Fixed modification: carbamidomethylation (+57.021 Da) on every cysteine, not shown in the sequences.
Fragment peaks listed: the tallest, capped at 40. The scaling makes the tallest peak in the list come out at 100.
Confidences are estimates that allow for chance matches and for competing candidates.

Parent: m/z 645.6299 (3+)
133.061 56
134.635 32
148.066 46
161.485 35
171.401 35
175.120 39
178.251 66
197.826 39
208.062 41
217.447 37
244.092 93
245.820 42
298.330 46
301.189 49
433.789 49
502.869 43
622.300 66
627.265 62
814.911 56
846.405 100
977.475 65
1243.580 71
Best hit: DQTM[+15.9949]SIHETETQETLR, probable
Formula: C77H127N23O33S; Monoisotopic mass: 1933.8687 Da; Matched intensity: 37%; Backbone bonds with an ion: 4 of 15; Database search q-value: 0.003; Observed mass: 1933.868 Da; Order not shown by the fragments: D1-Q2, T3-I6, H7-E8, T9-L15
Ions assigned: y1 (175.120), y8 (977.475), y10 (1243.580), y10++ (622.300), y14++ (846.405), b2 (244.092)

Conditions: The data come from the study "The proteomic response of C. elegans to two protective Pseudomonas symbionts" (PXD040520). Species sampled: Caenorhabditis elegans. Sample details: material: whole body; genotype: wild type; treatment: Escherichia coli OP50 (control); time: 12 h post L4 (young adult); medium: peptone-free medium plates. The proteins were cleaved with trypsin. The fragmentation method was HCD, and the measurements were made on Orbitrap Fusion Lumos.